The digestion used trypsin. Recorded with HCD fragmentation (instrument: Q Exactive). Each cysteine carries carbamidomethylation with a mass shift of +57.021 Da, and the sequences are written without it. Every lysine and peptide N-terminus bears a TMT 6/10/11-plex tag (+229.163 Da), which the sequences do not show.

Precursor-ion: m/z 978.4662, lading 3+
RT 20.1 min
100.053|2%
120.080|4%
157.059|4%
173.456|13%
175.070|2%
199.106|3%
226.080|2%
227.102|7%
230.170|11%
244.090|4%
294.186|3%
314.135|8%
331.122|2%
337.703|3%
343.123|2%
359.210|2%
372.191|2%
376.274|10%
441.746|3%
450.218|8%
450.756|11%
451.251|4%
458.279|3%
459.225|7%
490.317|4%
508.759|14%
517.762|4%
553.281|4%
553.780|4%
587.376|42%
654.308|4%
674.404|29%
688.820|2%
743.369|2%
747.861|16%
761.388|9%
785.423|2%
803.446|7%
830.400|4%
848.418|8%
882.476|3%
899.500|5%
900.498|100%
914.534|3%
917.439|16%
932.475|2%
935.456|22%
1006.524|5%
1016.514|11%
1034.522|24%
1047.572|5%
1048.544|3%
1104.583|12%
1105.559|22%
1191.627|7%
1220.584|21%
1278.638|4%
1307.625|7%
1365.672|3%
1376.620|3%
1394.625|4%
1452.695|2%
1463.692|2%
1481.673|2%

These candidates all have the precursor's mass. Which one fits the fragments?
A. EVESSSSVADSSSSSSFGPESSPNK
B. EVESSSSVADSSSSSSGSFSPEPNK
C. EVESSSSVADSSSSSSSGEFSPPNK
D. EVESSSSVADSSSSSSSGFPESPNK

Choice D (EVESSSSVADSSSSSSSGFPESPNK).

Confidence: high, 99%
Peak labels: y1 = 376.274, y2 = 490.317, y3 = 587.376, y3++ = 294.186, y4 = 674.404, y4++ = 337.703, y5 = 803.446, y6 = 900.498, y6++ = 450.756, y7 = 1047.572, y8 = 1104.583, y9 = 1191.627, y10 = 1278.638, y11 = 1365.672, y12 = 1452.695, b1 = 359.210, b2 = 458.279, b5 = 761.388, b6 = 848.418, b7 = 935.456, b8 = 1034.522, b9 = 1105.559, b10 = 1220.584, b11 = 1307.625, b12 = 1394.625, b13 = 1481.673, y5-H2O = 785.423, y6-H2O = 882.476, y6-H2O++ = 441.746, b5-H2O = 743.369, b6-H2O = 830.400, b7-H2O = 917.439, b8-H2O = 1016.514, b12-H2O = 1376.620, b13-H2O = 1463.692, a8 = 1006.524, int. SS-H2O = 157.059, int. SS = 175.070, int. PE-CO = 199.106, int. PE = 227.102, int. PES = 314.135, imm. F = 120.080, cleaved tag = 230.170